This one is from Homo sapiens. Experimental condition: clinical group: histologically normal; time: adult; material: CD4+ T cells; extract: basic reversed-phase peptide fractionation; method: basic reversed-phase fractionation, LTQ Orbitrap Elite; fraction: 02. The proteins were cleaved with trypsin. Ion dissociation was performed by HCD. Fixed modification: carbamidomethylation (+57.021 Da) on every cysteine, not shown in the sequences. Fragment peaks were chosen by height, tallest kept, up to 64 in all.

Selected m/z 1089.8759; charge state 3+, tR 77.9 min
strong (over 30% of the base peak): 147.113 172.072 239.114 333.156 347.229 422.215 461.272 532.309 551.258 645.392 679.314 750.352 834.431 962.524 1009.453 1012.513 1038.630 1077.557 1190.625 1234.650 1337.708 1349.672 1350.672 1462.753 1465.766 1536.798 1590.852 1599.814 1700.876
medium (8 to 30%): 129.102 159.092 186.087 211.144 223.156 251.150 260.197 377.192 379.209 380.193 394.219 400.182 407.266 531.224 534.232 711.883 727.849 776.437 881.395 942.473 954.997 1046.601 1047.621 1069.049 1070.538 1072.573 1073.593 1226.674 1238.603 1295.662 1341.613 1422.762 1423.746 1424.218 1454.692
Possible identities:
1. (+43.01)-QLHEQAMQFGQLLTHLDTTQQMIANSLK 99%
Chemical formula: C140H227N41O45S2
Backbone bonds with an ion: 21 of 27
Protein match: Dynactin subunit 2 (DCTN2, Q13561)
Residues: 338-365
Measured neutral mass: 3266.606 Da
Order taken from the database: L2-H3, F9-Q11, T18-Q21
Labelled peaks: 129.102 y1-H2O, 147.113 y1, 172.072 b1, 186.087 internal GQ, 223.156 internal LH-CO, 239.114 internal TH, 251.150 internal LH, 260.197 y2, 333.156 internal QFG, 347.229 y3, 380.193 internal LHE, 394.219 a3, 422.215 b3, 461.272 y4, 532.309 y5, 534.232 b4-NH3, 551.258 b4, 645.392 y6, 679.314 b5, 727.849 b12++, 750.352 b6, 776.437 y7, 881.395 b7, 1009.453 b8, 1234.650 y11, 1341.613 b11, 1349.672 y12, 1350.672 y24-NH3++, 1454.692 b12, 1462.753 y13, 1599.814 y14, 1700.876 y15